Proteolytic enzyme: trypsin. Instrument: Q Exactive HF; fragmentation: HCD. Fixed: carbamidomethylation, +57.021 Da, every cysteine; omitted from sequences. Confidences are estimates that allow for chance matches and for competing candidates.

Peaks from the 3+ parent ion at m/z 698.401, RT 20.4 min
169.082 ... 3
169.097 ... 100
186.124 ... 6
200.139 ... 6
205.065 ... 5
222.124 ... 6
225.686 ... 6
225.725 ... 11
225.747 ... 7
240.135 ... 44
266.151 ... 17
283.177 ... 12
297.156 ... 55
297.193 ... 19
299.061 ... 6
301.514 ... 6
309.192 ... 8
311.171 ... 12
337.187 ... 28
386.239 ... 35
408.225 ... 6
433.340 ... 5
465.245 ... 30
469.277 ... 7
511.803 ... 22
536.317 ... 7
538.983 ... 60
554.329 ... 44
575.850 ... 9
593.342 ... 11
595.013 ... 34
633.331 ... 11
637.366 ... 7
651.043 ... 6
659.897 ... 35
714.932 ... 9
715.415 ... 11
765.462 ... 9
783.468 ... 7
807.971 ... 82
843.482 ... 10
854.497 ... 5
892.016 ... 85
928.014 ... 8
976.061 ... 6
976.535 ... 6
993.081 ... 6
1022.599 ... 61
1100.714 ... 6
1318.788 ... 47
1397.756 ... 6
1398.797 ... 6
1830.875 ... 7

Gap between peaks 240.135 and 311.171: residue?
gap=71.036; residue=alanine (A); residue mass=71.037

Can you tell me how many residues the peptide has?
23 residues in total.

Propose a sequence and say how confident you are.
#1 AAPAPAPAQPAKPAATKPAPAAK - 99%

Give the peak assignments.
169.097  AP internal
892.016  y19²⁺
807.971  y17²⁺
1022.599  y11
297.156  PAQ internal
1318.788  y14
240.135  b3
554.329  y6
659.897  y14²⁺
386.239  y4
465.245  PAPAQ internal
337.187  APAP internal
511.803  y11²⁺
297.193  PAK internal
266.151  PAP internal
311.171  b4
283.177  a4
715.415  y15-NH3²⁺
593.342  PAQPAK internal
843.482  y18²⁺
765.462  y8-H2O
575.850  y12²⁺
783.468  y8
469.277  PAATK internal
536.317  PAKPAA internal
222.124  b3-H2O
408.225  b5
651.043  y21³⁺
976.061  y21²⁺
200.139  y2-H2O